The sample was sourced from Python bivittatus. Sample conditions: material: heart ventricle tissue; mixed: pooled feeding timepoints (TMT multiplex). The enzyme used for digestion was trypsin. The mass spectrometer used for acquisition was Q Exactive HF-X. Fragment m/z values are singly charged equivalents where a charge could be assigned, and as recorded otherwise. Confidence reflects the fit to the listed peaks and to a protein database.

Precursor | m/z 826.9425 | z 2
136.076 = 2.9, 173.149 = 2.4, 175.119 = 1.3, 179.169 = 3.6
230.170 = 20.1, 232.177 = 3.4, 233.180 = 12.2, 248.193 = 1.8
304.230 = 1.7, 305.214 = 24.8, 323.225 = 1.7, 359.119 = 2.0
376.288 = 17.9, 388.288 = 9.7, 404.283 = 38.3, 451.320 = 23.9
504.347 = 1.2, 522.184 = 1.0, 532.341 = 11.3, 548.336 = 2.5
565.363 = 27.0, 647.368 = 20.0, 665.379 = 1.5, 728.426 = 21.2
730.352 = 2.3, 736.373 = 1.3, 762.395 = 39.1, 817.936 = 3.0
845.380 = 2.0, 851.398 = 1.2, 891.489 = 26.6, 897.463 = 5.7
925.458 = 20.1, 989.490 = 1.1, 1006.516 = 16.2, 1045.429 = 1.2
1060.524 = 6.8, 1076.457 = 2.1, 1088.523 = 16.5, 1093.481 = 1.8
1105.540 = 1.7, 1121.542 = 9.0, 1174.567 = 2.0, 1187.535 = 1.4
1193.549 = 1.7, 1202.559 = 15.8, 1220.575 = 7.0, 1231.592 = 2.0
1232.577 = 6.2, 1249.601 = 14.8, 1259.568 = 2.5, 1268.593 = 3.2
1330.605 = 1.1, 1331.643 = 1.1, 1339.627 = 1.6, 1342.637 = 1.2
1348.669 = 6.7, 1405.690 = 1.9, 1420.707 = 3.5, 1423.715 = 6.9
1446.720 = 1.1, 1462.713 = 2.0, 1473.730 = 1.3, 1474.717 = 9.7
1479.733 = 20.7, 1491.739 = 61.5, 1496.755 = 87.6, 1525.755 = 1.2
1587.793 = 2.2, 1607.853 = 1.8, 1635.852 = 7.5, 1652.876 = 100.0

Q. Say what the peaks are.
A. 451.32 [y1] | 565.36 [y2] | 728.43 [y3] | 891.49 [y4] | 1006.52 [y5] | 1121.54 [y6] | 1249.60 [y7] | 404.28 [b1] | 532.34 [b2] | 647.37 [b3] | 762.40 [b4] | 925.46 [b5] | 1088.52 [b6] | 1202.56 [b7] | 548.34 [y2-NH3] | 989.49 [y5-NH3] | 1231.59 [y7-H2O] | 1232.58 [y7-NH3] | 376.29 [a1] | 504.35 [a2] | 897.46 [a5] | 1060.52 [a6] | 1174.57 [a7] | 817.94 [precursor-H2O++] | 1652.88 [precursor] | 359.12 [internal QDD] | 522.18 [internal QDDY] | 136.08 [imm(Y)] | 305.21 [tag ion]

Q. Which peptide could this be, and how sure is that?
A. {"(tmtpro)-VQDDYYNK(tmtpro)": "99%"}

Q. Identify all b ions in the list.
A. b1, b2, b3, b4, b5, b6 and b7.

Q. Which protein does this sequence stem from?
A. Complement component C6-like isoform X1 (LOC103059215, A0A9F2R9K7), residues 51 to 58.